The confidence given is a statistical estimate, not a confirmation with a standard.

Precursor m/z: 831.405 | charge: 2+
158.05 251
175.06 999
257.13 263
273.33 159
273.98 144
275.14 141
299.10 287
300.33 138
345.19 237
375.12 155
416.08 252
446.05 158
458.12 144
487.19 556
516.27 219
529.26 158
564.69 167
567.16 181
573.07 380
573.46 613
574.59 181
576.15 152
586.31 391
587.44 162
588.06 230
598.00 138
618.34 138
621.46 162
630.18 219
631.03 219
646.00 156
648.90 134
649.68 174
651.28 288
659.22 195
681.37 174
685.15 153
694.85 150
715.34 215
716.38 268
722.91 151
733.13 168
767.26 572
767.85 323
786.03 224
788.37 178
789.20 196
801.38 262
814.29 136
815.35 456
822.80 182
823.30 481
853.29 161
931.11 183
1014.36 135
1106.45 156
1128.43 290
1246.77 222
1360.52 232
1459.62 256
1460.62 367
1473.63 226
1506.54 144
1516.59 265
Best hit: KGSEDNC[Carbamidomethyl]REVAAAVR 99%
Modified residues: carbamidomethylation on C7; Elemental formula: C65H112N24O25S; Calculated monoisotopic mass: 1660.7951 Da; Matched intensity: 38%; Bonds covered: 9 of 14; Protein: Probable phosphatase YcdX (ycdX, P75914); Position in protein: 167-181; Protein's organism: Escherichia coli
Peak annotations: a2 or y1-NH3 = 158.05, y1 = 175.06, y2-NH3 = 257.13, y3 = 345.19, y4 = 416.08, y5 = 487.19, y9++ = 516.27, y10++ = 573.46, y6 = 586.31, y6 isotope = 587.44, b12++ = 659.22, y7 = 715.34, y14++ = 767.26, precursor-NH3++ = 823.30, y13-NH3 or a14 = 1459.62, y14-NH3 = 1516.59

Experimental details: The sample under study is from Escherichia coli. Recorded for this sample: material: cells. Protease used: trypsin. Analysis was carried out on Orbitrap Fusion Lumos. Fragment masses are of low resolution, good to about 0.5 m/z.